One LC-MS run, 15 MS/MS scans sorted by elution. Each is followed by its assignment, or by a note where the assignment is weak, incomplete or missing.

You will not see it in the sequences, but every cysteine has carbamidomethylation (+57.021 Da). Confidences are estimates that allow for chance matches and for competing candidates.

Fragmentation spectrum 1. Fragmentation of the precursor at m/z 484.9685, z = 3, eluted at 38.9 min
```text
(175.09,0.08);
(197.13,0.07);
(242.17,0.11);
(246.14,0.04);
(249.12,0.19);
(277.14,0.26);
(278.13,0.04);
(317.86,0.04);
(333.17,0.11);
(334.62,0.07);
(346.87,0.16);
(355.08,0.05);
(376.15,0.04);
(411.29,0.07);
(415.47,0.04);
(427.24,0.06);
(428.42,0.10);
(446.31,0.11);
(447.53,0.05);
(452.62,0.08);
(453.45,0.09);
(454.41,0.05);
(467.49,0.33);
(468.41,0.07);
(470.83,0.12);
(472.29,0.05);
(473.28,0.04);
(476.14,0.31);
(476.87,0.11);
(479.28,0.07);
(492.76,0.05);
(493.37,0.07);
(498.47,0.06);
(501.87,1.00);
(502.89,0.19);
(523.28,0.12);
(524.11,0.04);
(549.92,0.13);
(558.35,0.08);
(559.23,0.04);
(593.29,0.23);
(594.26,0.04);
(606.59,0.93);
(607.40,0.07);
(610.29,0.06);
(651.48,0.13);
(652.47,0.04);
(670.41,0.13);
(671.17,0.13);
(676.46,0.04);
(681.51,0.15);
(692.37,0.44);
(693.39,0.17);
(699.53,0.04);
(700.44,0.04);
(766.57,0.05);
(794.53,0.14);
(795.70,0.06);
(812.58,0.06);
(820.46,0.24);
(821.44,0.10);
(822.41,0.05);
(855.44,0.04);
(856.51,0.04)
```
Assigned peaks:
mz,ion
492.76,y9(2+)
549.92,y10(2+)
606.59,y11(2+)
670.41,y12(2+)
242.17,b2
476.14,b8(2+)
Sequences that fit:
1. LKLNPLRDVISGK (45%)

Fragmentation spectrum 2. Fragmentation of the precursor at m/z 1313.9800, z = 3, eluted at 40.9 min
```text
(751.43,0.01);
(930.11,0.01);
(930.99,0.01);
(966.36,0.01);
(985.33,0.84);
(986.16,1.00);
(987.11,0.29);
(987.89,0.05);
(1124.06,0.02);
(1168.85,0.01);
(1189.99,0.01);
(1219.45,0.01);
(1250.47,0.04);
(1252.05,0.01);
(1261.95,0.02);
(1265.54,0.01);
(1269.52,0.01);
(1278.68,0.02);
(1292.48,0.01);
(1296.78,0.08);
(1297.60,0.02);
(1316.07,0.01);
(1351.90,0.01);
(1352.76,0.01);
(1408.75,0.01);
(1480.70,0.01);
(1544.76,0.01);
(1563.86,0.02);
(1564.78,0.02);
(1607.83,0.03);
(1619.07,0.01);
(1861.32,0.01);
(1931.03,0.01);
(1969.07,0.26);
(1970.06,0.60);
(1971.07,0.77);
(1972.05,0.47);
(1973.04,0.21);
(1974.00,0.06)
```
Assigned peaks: -
Sequences that fit: no peptide assigned

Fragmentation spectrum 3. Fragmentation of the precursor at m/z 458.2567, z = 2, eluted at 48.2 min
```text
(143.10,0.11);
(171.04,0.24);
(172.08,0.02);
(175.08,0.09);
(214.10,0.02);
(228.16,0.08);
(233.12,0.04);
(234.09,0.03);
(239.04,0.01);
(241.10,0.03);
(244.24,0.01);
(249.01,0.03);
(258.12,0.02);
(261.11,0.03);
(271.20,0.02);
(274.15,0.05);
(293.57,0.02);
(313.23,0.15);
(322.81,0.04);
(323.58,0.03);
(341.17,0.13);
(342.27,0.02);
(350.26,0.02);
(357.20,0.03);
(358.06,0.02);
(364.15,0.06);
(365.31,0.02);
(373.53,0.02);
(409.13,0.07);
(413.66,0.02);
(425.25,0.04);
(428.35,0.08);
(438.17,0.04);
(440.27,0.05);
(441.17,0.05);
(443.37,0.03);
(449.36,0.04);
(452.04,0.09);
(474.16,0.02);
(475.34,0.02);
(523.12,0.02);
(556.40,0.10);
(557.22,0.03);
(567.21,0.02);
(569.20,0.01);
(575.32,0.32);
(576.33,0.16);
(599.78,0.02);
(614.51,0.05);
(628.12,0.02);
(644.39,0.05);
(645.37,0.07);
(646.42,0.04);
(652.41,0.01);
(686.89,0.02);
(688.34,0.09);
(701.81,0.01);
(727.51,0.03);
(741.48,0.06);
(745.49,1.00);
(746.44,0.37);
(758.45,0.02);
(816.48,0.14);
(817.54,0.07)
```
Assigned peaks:
mz,ion
175.08,y1
274.15,y2
575.32,y4
688.34,y5
745.49,y6
816.48,y7
171.04,b2
228.16,b3
341.17,b4
741.48,b7
438.17,b5-18
143.10,a2
313.23,a4
576.33,y4 isotope
746.44,y6 isotope
817.54,y7 isotope
Sequences that fit:
1. VAGLDWVR (95%)
Formula: C42H66N12O11 | Precursor mass error: +1.6 ppm | Cleavages seen: 6 of 7 | Organism: Cutibacterium granulosum

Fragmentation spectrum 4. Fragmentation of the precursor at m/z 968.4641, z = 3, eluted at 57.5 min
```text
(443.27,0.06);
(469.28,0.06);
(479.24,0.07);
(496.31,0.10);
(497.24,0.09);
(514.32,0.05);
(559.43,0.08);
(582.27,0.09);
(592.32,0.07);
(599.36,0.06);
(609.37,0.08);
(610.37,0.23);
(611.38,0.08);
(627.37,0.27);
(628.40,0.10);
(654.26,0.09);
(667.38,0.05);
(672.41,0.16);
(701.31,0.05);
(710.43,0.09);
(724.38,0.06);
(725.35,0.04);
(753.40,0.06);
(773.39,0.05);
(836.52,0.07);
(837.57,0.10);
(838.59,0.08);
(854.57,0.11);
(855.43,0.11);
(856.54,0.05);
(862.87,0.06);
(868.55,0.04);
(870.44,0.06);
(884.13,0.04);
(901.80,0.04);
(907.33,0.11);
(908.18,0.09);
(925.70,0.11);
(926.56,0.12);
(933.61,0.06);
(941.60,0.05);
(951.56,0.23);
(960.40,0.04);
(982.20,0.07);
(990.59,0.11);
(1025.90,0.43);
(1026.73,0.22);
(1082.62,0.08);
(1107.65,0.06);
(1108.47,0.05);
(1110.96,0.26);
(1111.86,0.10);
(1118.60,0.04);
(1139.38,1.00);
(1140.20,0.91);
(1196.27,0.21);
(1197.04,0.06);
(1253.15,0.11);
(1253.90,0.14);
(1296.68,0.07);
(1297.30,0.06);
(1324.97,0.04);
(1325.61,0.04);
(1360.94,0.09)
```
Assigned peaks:
mz,ion
610.37,y6
559.43,y10(2+)
1025.90,y18(2+)
1110.96,y20(2+)
1139.38,y21(2+)
907.33,y26(3+)
514.32,b6
627.37,b7
854.57,b10
925.70,b11
592.32,y6-18
496.31,b6-18
609.37,b7-18
667.38,b8-17
724.38,b9-17
837.57,b10-17
611.38,y6 isotope
628.40,b7 isotope
Sequences that fit:
1. ALAGSNIGGIAQTQEM[Oxidation]LDFCAEHGIGAR (90%)
Formula: C121H195N37O42S2 | Precursor mass error: +0.1 ppm | Cleavages seen: 8 of 27 | Organism: Cutibacterium granulosum

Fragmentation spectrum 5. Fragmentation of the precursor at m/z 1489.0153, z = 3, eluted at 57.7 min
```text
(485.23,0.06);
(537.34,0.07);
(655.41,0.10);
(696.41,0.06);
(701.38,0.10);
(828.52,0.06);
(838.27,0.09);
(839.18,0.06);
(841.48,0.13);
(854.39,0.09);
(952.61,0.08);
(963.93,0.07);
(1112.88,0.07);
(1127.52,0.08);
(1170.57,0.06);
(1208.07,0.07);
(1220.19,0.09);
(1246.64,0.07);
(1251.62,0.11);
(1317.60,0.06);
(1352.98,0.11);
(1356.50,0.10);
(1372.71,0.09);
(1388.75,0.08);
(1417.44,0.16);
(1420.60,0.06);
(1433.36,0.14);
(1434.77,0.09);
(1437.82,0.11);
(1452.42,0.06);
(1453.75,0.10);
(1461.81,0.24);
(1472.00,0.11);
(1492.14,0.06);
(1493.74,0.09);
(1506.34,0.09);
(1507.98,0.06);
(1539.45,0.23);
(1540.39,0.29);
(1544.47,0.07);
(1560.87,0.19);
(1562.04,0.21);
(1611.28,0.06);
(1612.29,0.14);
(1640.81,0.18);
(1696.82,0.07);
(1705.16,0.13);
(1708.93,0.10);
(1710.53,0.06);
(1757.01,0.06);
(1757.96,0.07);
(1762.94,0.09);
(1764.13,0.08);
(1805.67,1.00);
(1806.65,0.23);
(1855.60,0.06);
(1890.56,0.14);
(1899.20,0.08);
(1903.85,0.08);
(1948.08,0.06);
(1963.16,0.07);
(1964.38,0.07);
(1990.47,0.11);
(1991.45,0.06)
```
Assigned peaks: -
Sequences that fit: no reliable match

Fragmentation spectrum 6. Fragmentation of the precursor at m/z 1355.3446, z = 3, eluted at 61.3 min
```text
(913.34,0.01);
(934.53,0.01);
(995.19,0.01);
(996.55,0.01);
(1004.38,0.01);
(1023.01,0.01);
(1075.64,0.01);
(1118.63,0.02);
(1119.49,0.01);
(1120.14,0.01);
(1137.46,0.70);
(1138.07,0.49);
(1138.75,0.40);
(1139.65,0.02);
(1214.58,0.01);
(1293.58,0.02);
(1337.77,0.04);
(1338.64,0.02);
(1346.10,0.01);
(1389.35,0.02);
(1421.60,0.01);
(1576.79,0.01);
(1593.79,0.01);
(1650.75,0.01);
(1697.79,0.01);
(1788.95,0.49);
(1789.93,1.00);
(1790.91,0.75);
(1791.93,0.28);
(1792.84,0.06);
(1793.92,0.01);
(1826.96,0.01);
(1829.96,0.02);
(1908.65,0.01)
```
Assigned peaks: -
Sequences that fit: unknown

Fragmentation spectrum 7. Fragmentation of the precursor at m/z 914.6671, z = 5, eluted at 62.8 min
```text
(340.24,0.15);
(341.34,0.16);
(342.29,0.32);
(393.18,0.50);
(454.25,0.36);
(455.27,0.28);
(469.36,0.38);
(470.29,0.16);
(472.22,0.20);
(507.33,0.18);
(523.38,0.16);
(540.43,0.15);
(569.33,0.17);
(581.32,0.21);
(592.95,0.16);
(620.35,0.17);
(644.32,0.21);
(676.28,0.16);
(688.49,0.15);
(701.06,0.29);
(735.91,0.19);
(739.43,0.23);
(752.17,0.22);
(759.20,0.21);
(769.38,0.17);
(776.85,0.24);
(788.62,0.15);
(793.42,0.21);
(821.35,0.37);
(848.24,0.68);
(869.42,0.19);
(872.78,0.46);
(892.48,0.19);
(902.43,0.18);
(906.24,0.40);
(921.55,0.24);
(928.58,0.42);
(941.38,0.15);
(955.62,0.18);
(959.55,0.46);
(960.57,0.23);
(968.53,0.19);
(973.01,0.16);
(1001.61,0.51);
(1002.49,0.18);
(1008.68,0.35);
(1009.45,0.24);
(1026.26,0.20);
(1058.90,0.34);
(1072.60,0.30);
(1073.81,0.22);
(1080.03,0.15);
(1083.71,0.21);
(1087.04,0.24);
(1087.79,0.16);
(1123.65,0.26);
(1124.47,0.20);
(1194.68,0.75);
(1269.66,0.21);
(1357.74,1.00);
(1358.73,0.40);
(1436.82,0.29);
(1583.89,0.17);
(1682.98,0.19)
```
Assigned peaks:
mz,ion
581.32,y5
892.48,y8
848.24,y15(2+)
340.24,b3
469.36,b4
769.38,b7
955.62,b8
1083.71,b9
540.43,a5
470.29,b4 isotope
Sequences that fit:
1. IIIEVNSWQSEDLEGMHDVYQGFALPPNRKPIPITHPGDR (90%)
Formula: C205H314N56O61S | Precursor mass error: +1.8 ppm | Cleavages seen: 8 of 39 | Organism: Cutibacterium granulosum

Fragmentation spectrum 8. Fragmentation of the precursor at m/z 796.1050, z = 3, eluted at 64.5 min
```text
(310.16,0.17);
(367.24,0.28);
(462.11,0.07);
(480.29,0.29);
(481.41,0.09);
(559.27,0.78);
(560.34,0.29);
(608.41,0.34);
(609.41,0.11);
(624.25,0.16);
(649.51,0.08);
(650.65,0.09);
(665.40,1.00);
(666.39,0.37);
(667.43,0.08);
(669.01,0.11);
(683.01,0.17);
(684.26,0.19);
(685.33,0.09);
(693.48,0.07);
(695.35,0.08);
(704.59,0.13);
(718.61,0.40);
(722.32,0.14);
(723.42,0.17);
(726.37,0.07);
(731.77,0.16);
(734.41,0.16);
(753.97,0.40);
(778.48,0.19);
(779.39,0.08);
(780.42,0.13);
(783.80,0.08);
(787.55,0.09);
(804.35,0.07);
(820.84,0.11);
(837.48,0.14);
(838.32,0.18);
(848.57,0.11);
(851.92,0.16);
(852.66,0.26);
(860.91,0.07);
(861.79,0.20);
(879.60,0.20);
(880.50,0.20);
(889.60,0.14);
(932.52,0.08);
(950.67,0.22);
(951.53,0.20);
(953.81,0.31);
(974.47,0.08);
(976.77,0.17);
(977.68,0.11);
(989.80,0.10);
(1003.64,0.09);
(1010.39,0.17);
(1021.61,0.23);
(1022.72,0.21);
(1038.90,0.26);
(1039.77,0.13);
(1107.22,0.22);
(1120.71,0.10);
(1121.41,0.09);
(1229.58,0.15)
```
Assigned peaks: -
Sequences that fit: no peptide assigned

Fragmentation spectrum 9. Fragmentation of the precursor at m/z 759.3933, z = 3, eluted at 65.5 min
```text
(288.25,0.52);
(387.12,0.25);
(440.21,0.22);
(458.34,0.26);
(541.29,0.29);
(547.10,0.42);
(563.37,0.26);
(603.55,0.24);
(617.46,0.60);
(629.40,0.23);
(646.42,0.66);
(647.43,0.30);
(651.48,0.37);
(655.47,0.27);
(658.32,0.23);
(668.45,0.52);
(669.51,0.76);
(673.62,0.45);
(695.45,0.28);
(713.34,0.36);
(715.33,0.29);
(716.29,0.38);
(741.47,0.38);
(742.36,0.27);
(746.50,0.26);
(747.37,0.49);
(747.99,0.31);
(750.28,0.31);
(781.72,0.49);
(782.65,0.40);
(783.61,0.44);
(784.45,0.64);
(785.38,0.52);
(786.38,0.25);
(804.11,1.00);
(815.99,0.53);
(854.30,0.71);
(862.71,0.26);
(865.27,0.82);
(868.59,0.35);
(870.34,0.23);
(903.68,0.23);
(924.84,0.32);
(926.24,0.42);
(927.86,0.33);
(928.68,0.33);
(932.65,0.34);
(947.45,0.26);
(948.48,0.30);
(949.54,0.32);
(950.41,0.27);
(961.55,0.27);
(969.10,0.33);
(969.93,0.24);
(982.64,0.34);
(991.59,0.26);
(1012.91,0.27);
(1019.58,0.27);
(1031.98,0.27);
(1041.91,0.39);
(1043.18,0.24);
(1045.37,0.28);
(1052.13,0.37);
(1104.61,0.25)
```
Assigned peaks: -
Sequences that fit: none found

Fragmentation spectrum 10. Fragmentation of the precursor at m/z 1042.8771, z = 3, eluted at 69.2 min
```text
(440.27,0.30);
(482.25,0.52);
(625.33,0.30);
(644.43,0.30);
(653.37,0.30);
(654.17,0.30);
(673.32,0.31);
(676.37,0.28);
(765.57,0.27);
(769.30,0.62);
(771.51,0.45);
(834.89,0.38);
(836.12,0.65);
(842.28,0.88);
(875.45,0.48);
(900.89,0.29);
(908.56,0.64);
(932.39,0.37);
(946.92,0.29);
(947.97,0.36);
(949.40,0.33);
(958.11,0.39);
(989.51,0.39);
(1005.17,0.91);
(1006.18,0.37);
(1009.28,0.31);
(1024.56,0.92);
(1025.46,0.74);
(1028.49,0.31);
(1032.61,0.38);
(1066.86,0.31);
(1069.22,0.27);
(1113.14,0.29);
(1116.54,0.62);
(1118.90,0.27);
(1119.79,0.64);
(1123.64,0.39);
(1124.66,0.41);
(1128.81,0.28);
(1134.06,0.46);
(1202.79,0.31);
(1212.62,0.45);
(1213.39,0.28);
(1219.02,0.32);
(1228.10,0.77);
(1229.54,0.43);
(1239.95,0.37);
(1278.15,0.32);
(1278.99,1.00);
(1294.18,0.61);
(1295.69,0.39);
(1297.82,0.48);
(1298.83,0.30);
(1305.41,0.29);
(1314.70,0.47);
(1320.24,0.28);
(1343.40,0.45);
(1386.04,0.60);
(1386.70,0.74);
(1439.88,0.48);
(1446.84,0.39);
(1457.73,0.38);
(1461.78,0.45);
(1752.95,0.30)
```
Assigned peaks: -
Sequences that fit: no confident match

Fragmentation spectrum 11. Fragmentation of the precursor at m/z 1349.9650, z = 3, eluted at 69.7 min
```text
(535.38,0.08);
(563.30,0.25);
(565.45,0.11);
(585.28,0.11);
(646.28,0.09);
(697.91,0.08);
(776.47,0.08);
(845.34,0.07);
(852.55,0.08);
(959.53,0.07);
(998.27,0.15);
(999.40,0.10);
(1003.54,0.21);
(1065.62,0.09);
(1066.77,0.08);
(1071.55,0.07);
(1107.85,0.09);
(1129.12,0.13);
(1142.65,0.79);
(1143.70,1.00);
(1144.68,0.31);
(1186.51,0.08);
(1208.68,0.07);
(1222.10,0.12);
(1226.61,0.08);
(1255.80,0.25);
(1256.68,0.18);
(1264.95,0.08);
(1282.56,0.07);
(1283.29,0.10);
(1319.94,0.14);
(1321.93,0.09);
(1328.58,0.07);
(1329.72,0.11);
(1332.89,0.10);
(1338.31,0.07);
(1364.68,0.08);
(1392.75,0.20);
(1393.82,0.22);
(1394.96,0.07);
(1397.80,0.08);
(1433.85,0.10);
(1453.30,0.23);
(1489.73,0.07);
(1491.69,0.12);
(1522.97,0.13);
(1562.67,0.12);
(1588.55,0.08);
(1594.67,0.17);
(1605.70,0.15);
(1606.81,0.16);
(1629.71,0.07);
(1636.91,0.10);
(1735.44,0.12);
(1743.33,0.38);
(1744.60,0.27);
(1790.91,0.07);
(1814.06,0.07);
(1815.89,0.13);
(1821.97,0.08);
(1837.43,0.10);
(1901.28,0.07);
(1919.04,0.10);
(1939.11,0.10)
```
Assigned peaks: -
Sequences that fit: unknown

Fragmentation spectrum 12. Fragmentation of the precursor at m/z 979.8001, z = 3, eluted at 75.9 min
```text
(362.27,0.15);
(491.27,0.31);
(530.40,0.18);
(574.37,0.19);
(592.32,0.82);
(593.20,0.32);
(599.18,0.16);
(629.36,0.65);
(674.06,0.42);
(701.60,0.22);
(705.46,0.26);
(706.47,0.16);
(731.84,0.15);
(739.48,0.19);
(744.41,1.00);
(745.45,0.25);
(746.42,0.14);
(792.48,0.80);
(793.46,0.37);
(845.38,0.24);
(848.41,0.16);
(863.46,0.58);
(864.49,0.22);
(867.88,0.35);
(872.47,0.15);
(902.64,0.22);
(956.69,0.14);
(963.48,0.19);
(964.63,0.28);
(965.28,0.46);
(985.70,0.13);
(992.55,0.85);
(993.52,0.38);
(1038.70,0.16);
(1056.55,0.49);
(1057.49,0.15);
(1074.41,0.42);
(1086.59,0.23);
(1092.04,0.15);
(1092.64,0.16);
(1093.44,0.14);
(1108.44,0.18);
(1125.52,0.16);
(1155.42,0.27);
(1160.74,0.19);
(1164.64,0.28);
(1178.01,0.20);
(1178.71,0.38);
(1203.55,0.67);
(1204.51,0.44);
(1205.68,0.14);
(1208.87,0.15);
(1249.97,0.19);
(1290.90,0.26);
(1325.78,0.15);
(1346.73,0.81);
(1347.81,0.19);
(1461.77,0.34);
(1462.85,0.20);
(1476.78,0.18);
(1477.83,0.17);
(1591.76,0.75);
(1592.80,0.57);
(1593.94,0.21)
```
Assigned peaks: -
Sequences that fit: unidentified

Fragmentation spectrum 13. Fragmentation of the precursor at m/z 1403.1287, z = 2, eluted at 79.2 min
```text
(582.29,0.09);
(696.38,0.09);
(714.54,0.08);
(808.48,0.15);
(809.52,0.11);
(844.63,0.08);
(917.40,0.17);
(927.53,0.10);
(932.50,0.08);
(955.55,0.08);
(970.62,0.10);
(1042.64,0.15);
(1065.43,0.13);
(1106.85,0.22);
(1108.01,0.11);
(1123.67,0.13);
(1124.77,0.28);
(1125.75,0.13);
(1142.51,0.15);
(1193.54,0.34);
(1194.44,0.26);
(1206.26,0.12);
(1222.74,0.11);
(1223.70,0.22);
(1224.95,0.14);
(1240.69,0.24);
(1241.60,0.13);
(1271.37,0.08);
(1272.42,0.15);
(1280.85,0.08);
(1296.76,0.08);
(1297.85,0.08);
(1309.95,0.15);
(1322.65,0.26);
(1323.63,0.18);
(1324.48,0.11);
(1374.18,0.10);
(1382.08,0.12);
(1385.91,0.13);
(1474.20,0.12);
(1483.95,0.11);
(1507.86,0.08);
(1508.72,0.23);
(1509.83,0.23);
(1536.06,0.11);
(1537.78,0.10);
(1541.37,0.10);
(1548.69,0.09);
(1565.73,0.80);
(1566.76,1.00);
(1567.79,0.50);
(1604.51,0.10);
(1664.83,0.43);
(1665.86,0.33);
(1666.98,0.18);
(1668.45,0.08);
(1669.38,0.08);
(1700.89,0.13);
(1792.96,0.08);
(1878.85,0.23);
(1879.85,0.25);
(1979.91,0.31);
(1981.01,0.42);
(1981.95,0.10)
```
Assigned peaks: -
Sequences that fit: none found

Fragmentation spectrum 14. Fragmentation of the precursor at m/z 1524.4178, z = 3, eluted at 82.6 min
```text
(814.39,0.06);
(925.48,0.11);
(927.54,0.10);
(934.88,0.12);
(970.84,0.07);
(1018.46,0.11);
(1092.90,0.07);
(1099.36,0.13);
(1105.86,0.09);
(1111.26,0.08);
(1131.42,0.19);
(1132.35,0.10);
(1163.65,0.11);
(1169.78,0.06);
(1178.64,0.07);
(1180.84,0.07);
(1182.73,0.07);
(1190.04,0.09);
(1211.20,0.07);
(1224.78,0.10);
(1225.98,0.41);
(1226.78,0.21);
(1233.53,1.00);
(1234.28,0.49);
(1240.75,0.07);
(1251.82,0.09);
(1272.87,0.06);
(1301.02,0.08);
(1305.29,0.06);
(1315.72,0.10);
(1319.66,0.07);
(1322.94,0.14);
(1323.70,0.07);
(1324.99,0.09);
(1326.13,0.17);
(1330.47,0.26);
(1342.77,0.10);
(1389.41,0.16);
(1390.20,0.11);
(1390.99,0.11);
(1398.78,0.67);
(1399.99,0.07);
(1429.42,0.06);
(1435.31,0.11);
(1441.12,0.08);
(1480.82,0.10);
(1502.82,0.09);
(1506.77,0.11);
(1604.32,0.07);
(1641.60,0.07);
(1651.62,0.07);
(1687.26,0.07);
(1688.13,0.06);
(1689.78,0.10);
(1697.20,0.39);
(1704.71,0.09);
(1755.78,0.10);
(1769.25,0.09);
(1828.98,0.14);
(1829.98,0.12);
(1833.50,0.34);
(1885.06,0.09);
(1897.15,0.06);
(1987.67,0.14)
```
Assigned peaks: -
Sequences that fit: unknown

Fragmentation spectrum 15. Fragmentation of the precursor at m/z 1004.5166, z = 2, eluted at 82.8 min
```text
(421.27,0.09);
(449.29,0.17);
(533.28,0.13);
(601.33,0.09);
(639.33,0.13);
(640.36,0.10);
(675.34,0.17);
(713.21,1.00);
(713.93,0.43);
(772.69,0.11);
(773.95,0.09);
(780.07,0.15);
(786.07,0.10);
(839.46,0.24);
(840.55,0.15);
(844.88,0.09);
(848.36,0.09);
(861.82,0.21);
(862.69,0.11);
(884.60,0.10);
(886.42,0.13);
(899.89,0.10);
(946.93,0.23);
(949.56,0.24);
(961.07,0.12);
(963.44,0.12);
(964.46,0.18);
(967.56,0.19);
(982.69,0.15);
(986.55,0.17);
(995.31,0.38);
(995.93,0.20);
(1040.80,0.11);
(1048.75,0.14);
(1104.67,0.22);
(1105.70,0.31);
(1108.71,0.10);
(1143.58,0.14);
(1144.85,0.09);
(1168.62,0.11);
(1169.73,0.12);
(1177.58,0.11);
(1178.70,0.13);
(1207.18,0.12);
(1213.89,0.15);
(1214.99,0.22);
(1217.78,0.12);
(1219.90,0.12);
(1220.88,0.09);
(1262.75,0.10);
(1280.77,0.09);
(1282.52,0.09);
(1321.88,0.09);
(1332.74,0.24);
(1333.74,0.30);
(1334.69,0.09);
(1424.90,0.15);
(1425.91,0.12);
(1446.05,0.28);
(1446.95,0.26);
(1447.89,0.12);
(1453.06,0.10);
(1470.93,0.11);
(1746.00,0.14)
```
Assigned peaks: -
Sequences that fit: unidentified

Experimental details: The sample comes from Cutibacterium granulosum DSM 20700. Protease used: trypsin. The fragmentation method was CID, and the measurements were made on Orbitrap Fusion Lumos. Fragment masses are of low resolution, good to about 0.5 m/z.